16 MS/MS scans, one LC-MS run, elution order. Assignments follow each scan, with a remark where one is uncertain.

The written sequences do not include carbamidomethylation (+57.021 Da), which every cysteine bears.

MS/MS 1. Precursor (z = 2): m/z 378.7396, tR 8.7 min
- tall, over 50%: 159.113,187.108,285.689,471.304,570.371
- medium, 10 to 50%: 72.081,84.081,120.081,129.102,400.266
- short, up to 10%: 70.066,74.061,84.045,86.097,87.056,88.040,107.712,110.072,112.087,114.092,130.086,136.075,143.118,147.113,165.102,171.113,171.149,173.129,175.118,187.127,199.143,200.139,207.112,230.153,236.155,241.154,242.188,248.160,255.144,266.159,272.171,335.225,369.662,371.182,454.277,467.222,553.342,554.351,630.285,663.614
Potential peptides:
1) SVVAKPR (fairly high, 95%)
Annotation: imm P at 70.07, imm V at 72.08, imm K-NH3 at 84.08, imm R-NH3 at 112.09, internal VA-CO at 143.12, a2+ at 159.11, internal VA at 171.11, internal VV-CO at 171.15, y1+ at 175.12, b2+ at 187.11, internal VV at 199.14, internal AK at 200.14, y4++ at 236.16, y2-NH3+ at 255.14, y2+ at 272.17, y5++ at 285.69, y6++ at 335.23, y3+ at 400.27, y4-NH3+ at 454.28, y4+ at 471.30, y5-NH3+ at 553.34, y5+ at 570.37

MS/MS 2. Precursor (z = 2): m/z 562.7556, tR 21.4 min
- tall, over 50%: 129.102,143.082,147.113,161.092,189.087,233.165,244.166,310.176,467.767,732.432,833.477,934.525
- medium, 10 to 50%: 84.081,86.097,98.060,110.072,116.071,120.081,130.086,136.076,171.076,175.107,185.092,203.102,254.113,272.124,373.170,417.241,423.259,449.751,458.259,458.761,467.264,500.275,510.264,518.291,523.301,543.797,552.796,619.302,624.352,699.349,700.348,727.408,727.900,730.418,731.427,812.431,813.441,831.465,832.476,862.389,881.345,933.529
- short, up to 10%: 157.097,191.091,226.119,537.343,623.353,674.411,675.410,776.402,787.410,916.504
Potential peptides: no peptide assigned

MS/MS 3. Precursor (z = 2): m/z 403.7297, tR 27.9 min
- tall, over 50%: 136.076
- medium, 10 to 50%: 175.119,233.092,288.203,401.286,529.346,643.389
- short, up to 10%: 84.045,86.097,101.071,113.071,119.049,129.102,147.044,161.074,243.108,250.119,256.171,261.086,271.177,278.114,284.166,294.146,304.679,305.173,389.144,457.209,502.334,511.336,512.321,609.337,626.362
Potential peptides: none found

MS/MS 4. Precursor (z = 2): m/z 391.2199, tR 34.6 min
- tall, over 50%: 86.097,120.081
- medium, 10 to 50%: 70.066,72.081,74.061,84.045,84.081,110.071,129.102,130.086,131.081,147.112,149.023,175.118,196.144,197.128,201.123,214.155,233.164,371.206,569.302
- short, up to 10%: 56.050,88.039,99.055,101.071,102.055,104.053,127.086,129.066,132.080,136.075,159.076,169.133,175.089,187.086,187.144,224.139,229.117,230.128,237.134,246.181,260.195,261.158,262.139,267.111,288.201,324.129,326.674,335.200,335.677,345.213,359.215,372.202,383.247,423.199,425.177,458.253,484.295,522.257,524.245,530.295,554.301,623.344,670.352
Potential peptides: unknown

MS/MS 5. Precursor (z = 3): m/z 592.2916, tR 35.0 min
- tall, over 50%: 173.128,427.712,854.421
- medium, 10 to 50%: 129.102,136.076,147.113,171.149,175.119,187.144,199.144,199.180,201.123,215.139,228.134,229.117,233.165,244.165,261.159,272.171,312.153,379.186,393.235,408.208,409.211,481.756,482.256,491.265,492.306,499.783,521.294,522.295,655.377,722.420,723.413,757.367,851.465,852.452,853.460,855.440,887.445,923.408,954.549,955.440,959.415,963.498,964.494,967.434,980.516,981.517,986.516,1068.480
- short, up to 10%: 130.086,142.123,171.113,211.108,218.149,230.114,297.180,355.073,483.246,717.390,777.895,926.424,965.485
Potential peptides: no peptide assigned

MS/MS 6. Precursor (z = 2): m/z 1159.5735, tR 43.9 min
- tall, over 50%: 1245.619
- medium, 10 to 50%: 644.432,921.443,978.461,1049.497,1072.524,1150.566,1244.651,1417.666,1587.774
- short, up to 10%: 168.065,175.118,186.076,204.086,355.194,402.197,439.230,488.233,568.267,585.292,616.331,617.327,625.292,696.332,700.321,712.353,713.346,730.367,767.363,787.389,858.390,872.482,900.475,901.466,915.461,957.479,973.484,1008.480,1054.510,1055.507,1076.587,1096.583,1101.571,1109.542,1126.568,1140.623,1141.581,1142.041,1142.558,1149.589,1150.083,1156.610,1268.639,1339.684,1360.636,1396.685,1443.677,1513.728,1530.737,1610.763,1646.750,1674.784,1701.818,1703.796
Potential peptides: no peptide assigned

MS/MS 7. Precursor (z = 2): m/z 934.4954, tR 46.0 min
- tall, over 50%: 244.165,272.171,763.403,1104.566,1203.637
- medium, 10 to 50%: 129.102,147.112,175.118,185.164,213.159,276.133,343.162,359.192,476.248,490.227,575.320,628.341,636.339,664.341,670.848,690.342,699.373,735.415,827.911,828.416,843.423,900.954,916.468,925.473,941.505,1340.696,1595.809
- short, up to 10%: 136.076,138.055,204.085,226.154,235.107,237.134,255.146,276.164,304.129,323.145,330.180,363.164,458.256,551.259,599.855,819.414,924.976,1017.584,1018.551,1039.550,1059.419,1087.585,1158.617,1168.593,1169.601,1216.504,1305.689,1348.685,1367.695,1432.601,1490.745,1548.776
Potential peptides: none found

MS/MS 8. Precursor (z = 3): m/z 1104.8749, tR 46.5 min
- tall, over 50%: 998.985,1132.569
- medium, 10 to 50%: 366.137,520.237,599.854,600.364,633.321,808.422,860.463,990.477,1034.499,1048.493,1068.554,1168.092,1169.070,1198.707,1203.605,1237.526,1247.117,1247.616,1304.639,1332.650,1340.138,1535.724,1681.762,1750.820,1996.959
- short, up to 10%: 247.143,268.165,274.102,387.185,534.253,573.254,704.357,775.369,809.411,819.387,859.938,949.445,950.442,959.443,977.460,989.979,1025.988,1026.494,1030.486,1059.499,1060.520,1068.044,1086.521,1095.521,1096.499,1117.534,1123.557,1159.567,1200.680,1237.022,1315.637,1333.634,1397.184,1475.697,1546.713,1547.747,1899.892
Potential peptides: not identified

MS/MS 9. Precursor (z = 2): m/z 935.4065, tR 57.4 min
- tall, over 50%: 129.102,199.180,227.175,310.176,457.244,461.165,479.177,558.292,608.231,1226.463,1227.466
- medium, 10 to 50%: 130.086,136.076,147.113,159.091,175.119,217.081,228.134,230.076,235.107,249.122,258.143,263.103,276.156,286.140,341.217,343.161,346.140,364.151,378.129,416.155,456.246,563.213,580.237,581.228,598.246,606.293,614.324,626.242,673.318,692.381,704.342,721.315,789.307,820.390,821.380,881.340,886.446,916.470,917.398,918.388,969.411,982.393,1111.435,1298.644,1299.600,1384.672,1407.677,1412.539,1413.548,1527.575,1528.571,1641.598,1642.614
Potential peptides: unidentified

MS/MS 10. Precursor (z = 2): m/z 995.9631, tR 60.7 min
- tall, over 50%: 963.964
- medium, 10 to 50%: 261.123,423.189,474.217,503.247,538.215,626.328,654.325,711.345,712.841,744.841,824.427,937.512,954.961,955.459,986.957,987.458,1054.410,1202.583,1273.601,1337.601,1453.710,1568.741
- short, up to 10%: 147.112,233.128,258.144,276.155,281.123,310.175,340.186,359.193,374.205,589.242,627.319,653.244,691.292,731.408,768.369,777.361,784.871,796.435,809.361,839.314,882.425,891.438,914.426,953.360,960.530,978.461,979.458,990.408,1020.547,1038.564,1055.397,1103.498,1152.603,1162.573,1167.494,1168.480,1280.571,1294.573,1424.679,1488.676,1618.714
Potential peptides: no reliable match

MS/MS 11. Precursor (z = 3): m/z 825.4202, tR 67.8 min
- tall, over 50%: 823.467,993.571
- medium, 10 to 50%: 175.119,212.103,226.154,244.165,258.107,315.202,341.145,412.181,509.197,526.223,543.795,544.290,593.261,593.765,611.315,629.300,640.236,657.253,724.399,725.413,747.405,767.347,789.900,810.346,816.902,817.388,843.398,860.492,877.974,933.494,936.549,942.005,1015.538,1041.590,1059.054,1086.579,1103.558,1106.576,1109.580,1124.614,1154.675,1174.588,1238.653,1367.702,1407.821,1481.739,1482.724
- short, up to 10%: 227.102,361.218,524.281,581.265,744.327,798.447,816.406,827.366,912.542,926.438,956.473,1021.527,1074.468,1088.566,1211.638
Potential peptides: unidentified
Some peaks fit a peptide that may have been co-isolated: APNENMGIVISYSVR (2+, m/z 825.42): y1+ at 175.12, y3+ at 361.22, b4+ at 412.18, y4+ at 524.28, b5+ at 526.22, y5+ at 611.32, y6+ at 724.40, y7+ at 823.47, b8+ at 827.37, b9+ at 926.44, y8+ at 936.55, y9+ at 993.57, y10+ at 1124.61, y11+ at 1238.65, y12+ at 1367.70, y13+ at 1481.74

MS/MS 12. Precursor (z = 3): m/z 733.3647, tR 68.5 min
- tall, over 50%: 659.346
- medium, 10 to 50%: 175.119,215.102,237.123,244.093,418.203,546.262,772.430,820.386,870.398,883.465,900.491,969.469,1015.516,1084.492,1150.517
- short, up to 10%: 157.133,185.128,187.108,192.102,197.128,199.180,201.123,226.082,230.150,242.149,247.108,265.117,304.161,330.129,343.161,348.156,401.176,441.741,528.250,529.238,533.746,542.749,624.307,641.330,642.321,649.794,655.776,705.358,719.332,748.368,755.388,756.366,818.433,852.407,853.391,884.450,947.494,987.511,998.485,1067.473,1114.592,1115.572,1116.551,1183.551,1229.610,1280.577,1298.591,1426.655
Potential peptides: none found

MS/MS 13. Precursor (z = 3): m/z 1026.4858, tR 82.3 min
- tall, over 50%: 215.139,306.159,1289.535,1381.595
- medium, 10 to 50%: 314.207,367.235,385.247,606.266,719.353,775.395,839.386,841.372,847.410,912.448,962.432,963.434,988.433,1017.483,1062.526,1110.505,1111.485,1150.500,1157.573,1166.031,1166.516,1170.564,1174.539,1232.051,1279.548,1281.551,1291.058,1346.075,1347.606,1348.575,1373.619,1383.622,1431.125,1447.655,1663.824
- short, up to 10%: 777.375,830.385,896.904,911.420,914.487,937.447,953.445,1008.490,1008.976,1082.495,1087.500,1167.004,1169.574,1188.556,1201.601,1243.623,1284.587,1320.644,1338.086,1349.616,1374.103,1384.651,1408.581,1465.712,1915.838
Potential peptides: no confident match

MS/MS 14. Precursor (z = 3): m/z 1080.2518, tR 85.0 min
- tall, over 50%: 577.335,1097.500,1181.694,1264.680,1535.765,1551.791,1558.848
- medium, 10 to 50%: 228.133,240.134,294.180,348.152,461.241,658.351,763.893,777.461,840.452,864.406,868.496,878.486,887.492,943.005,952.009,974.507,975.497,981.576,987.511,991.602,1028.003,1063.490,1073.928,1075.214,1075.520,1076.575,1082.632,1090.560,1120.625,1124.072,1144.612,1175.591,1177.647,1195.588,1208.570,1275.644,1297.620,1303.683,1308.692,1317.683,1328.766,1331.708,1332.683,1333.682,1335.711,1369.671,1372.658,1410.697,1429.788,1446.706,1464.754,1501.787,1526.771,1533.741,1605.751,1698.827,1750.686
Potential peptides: unassigned

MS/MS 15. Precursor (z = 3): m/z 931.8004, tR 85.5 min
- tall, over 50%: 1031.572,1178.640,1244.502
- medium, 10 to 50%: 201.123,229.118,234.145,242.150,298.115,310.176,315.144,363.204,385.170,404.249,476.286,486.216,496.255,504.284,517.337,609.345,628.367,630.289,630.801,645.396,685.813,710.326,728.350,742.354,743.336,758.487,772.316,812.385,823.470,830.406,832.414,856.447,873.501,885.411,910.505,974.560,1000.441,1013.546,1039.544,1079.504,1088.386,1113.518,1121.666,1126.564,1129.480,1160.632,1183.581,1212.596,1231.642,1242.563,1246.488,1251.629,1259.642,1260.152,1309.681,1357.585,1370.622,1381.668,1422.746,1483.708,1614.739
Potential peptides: no peptide assigned
Some peaks fit a peptide that may have been co-isolated: AGIEDIEVHDYQLMFGTDIQLGLSK (3+, m/z 931.46): y2+ at 234.15, b3+ at 242.15, y4+ at 404.25, b5+ at 486.22, y5+ at 517.34, y6+ at 645.40, b7+ at 728.35, y8+ at 873.50, y10+ at 1031.57, b10+ at 1079.50, y11+ at 1178.64, b11+ at 1242.56, y12+ at 1309.68, b12+ at 1370.62, b13+ at 1483.71, b14+ at 1614.74

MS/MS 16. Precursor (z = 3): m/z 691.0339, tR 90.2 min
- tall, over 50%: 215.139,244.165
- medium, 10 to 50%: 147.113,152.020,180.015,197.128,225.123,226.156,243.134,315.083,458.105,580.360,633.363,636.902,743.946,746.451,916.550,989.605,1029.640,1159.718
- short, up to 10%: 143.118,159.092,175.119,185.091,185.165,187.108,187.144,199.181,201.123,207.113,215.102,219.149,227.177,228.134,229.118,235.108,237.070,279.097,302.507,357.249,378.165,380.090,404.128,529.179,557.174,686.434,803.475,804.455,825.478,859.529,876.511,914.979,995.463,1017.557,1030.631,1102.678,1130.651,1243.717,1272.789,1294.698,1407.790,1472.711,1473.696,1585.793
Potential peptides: no confident match

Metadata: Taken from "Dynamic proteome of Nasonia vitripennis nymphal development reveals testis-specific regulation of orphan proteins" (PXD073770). Sample from Nasonia vitripennis. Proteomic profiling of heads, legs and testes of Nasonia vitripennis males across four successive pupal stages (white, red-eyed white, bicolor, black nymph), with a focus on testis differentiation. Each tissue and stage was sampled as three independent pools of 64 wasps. The digesting enzyme was trypsin. The peptides were measured on Q Exactive HF.